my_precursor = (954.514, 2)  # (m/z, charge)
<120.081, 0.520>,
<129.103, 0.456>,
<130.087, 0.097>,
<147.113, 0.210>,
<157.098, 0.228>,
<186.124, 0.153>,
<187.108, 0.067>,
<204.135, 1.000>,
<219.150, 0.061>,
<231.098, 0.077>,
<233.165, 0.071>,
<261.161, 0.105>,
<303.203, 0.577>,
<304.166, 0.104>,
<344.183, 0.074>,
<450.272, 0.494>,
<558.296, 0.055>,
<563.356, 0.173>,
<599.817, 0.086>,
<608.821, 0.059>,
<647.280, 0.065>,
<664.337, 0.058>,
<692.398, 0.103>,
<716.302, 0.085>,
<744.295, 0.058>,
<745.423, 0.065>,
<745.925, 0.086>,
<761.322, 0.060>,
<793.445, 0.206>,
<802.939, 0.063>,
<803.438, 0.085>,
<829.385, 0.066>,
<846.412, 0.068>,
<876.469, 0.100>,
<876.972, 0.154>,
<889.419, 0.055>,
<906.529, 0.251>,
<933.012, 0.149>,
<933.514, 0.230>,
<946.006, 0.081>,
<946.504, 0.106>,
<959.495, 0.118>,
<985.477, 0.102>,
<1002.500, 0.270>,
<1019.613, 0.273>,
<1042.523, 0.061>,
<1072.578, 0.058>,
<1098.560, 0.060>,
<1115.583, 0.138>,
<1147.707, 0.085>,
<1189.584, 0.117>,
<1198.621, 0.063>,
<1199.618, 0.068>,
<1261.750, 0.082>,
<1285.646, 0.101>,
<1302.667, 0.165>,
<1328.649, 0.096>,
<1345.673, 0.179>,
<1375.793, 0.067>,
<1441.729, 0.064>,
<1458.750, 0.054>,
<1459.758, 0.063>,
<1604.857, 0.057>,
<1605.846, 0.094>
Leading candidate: [Acetyl]-LFDN[Deamidated]NNKLLTEIFVGK
P(correct): 80%
Other possibilities: [Acetyl]-LFDNN[Deamidated]NKLLTEIFVGK (prob. 15%)
Observed mass: 1907.013 Da
Fragment matches for the leading candidate:
- 147.113: y1
- 204.135: y2
- 303.203: y3
- 450.272: y4
- 563.356: y5
- 692.398: y6
- 793.445: y7
- 906.529: y8
- 1019.613: y9
- 1147.707: y10
- 1261.750: y11
- 1375.793: y12
- 745.925: y13²⁺
- 876.972: y15²⁺
- 647.280: b5
- 761.322: b6
- 889.419: b7
- 1002.500: b8
- 1115.583: b9
- 558.296: b9²⁺
- 608.821: b10²⁺
- 1345.673: b11
- 1458.750: b12
- 1605.846: b13
- 129.103: y1-H2O
- 130.087: y1-NH3
- 186.124: y2-H2O
- 187.108: y2-NH3
- 744.295: b6-NH3
- 985.477: b8-NH3
- 1098.560: b9-NH3
- 1198.621: b10-H2O
- 1199.618: b10-NH3
- 599.817: b10-H2O²⁺
- 1328.649: b11-NH3
- 664.337: b11-H2O²⁺
- 1441.729: b12-NH3
- 946.006: prec-NH3²⁺
- 157.098: int. VG
- 231.098: int. TE
- 233.165: int. IF-CO
- 261.161: int. IF
- 304.166: int. FVG
- 344.183: int. LTE
- 120.081: imm. F
- 946.504: prec-NH3²⁺ 13C
- 1459.758: b12 13C

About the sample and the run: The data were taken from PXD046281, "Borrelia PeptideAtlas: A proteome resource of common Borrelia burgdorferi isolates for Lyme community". Sample origin: Borreliella burgdorferi. Sample details: run type: fraction series; strain: B31-5A4; extract: total proteome, high pH reversed-phase fractionation; fraction: fraction 12.